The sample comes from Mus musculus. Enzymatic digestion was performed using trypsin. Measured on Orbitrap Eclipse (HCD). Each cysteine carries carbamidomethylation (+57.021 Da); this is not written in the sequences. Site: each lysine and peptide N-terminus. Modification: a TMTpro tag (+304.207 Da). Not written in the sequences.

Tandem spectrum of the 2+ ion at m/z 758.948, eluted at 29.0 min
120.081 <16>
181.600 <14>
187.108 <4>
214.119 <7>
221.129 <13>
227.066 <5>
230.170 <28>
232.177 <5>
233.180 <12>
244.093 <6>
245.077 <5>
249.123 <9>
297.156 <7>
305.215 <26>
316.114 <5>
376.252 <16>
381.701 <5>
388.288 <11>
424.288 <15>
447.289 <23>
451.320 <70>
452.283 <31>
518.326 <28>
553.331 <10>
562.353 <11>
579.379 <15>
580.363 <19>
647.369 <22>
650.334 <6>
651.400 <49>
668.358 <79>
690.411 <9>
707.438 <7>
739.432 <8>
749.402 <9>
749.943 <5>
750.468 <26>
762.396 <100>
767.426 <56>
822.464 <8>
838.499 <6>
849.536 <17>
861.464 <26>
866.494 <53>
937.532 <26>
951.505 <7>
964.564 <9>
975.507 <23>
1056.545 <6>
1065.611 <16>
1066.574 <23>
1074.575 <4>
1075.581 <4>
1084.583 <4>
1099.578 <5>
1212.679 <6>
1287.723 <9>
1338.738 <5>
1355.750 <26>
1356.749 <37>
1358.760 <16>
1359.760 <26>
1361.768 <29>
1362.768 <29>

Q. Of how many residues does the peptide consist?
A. 8 residues long.

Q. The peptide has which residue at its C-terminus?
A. The residue is lysine (K).

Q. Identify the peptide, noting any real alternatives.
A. FTDVVAEK [99%]

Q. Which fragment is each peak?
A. 451.32 = y1 +K; 580.36 = y2 +E; 651.40 = y3 +A; 750.47 = y4 +V; 849.54 = y5 +V; 964.56 = y6 +D; 1065.61 = y7 +T; 452.28 = b1 +F; 553.33 = b2 +T; 668.36 = b3 +D; 767.43 = b4 +V; 866.49 = b5 +V; 937.53 = b6 +A; 1066.57 = b7 +E; 562.35 = y2-H2O; 424.29 = a1; 739.43 = a4; 838.50 = a5; 749.94 = prec-H2O^2+; 120.08 = immonium F; 305.22 = cleaved tag

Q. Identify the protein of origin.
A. Alpha-2-macroglobulin (A2M, Q7SIH1, Bos taurus), residues 74 to 81.

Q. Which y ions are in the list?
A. y1, y2, y3, y4, y5, y6 and y7.

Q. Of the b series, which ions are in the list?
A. b1, b2, b3, b4, b5, b6 and b7.

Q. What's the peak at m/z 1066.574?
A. At m/z 1066.574: b7, corresponding to the first 7 residues (FTDVVAE), charge 1+.